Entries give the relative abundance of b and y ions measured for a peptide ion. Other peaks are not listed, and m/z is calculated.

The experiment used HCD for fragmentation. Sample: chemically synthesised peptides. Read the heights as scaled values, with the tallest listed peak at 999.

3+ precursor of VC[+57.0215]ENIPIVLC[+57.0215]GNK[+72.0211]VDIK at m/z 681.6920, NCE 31
147.113[558] <y1>
260.197[480] <y2>
337.708[9] <y5 2+>
375.224[363] <y3>
394.729[9] <y6 2+>
474.292[256] <y4>
665.874[1] <y11 2+>
674.408[110] <y5>
788.451[153] <y6>
826.413[4] <b7>
845.473[999] <y7>
948.982[3] <b16 2+>
972.500[13] <y16 2+>
1198.596[5] <b10>
1369.660[1] <b12>

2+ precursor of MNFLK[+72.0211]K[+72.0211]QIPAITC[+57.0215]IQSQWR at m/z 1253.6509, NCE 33
175.119[674] <y1>
246.091[446] <b2>
393.159[999] <b3>
506.243[509] <b4>
706.359[459] <b5>
906.475[260] <b6>

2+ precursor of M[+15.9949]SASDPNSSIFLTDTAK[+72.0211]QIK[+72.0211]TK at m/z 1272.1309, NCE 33
147.113[119] <y1>
235.075[999] <b2>
248.160[157] <y2>
306.112[444] <b3>
448.277[922] <y3>
508.171[534] <b5>
561.361[506] <y4>
689.419[338] <y5>
719.266[112] <b7>
806.299[135] <b8>
889.535[169] <y6>
1061.620[249] <y8>
1176.647[184] <y9>
1277.695[497] <y10>
1390.779[291] <y11>
1537.847[471] <y12>

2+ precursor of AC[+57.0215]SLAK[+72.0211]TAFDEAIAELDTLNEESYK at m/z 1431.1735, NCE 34
147.113[153] <y1>
310.176[185] <y2>
397.208[386] <y3>
526.251[276] <y4>
655.293[329] <y5>
769.336[939] <y6>
882.420[503] <y7>
983.468[999] <y8>
1098.495[519] <y9>
1211.579[504] <y10>
1340.622[279] <y11>
1411.659[908] <y12>
1524.743[351] <y13>
1595.780[360] <y14>

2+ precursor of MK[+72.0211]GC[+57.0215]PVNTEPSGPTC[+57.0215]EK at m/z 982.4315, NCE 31
332.164[565] <b2>
389.185[999] <b3>
436.186[17] <y3>
480.717[23] <b8 2+>
537.234[56] <y4>
634.286[58] <y5>
659.801[243] <y12 2+>
665.792[33] <b12 2+>
691.308[261] <y6>
745.337[43] <b6>
1004.435[438] <y9>

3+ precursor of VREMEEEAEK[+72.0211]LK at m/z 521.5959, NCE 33
147.113[348] <y1>
256.177[100] <b2>
260.197[330] <y2>
295.181[21] <y4 2+>
323.155[71] <b5 2+>
330.700[40] <y5 2+>
385.219[336] <b3>
452.197[28] <b7 2+>
460.313[599] <y3>
516.260[643] <b4>
589.356[701] <y4>
645.302[920] <b5>
660.393[999] <y5>
732.356[26] <y11 2+>
774.345[869] <b6>
789.435[320] <y6>
903.388[439] <b7>
918.478[118] <y7>
974.425[78] <b8>
1103.467[28] <b9>

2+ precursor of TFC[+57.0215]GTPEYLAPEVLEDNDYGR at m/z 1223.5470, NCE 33
175.119[101] <y1>
249.123[45] <b2>
395.204[335] <y3>
409.154[36] <b3>
510.231[35] <y4>
624.274[328] <y5>
739.301[80] <y6>
868.343[111] <y7>
981.427[102] <y8>
1080.496[93] <y9>
1306.591[999] <y11>
1377.628[461] <y12>
1490.712[177] <y13>
1653.776[88] <y14>
1879.871[265] <y16>

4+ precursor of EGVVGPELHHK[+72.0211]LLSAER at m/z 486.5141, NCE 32
175.119[380] <y1>
187.071[125] <b2>
188.103[109] <y3 2+>
231.619[18] <y4 2+>
286.140[98] <b3>
304.162[73] <y2>
344.703[17] <y6 2+>
375.199[136] <y3>
388.216[28] <y9 3+>
425.910[24] <y10 3+>
444.761[60] <y7 2+>
462.231[676] <y4>
501.276[440] <y12 3+>
513.291[164] <y8 2+>
520.283[999] <y13 3+>
528.267[7] <b10 2+>
547.298[20] <b15 3+>
553.306[269] <y14 3+>
575.315[539] <y5>
581.820[256] <y9 2+>
586.328[71] <y15 3+>
638.362[91] <y10 2+>
668.325[25] <b7>
702.883[250] <y11 2+>
751.410[335] <y12 2+>
779.920[350] <y13 2+>
781.409[29] <b8>
829.455[49] <y14 2+>
888.515[31] <y7>
1025.574[71] <y8>
1162.633[33] <y9>